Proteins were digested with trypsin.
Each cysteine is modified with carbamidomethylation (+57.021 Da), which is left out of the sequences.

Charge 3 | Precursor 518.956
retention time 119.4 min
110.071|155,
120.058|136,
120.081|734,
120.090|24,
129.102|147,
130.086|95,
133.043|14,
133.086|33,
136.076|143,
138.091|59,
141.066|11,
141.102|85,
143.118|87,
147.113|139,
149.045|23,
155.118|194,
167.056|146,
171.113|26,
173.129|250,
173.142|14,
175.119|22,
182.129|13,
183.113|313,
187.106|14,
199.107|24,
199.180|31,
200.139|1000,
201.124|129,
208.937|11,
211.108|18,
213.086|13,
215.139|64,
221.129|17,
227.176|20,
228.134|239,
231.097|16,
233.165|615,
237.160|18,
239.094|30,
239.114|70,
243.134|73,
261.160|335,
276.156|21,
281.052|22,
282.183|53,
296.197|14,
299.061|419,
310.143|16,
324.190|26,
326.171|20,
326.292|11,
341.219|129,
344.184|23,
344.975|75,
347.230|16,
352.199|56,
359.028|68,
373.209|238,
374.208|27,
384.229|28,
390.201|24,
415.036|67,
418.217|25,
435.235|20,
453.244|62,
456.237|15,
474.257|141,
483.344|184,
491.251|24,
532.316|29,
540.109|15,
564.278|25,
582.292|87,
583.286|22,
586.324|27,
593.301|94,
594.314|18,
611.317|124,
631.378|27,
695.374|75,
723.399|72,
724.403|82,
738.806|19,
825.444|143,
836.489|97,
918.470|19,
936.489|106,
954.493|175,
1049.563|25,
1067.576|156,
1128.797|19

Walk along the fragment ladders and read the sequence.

Given a precursor m/z of 518.956 and a charge of 3+, the neutral mass equals 1553.846 Da.

y ladder from the C-terminus, baseline water + proton = 19.018:
y1 147.113: +128.095 = K
y2 276.156: +129.043 = E
y3 373.209: +97.053 = P
y4 474.257: +101.048 = T
y5 611.317: +137.060 = H
y6 724.403: +113.086 = L/I
y7 825.444: +101.041 = T
y8 954.493: +129.049 = E
y9 1067.576: +113.083 = L/I
Between the last y ion and the whole peptide (MH+): 487.28 = residues not identified by this step

The b series goes from the N-terminus, and its starting value is a proton (1.007):
b2 228.134: +227.127 = a gap that may be A + R, or L/I + N, or Q + V (this step gives no order)
b3 341.219: +113.085 = L/I

b 341.219 plus y 1067.576 differs from the neutral mass plus two protons by 147.07 = F

What the steps support is [227.127 Da]LFLETLHTPEK; they leave the rest open. L stands for leucine or isoleucine, which have the same mass.

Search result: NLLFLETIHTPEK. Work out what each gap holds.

The gap of 227.127 is NL, calculated 227.127.
Whole peptide: calculated 1553.845 Da, measured 1553.846.

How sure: 99%
Peak annotations:
110.071	Imm-H
120.081	Imm-F
129.102	y_1-H2O
130.086	y_1-NH3
147.113	y_1
171.113	TP-CO internal
187.106	y_3++
199.107	TP internal
199.180	LL-CO internal
200.139	a_2
211.108	b_2-NH3
213.086	ET-H2O internal
215.139	TI internal
227.176	LL internal
228.134	b_2
231.097	ET internal
233.165	LF-CO internal
239.114	HT internal
243.134	LE internal
261.160	LF internal
276.156	y_2
324.190	b_3-NH3
326.171	LET-H2O internal
341.219	b_3
344.184	LET internal
352.199	TIH internal
373.209	y_3
390.201	FLE internal
453.244	TIHT internal
474.257	y_4
491.251	FLET internal
593.301	y_5-H2O
611.317	y_5
724.403	y_6
825.444	y_7
936.489	y_8-H2O
954.493	y_8
1049.563	y_9-H2O
1067.576	y_9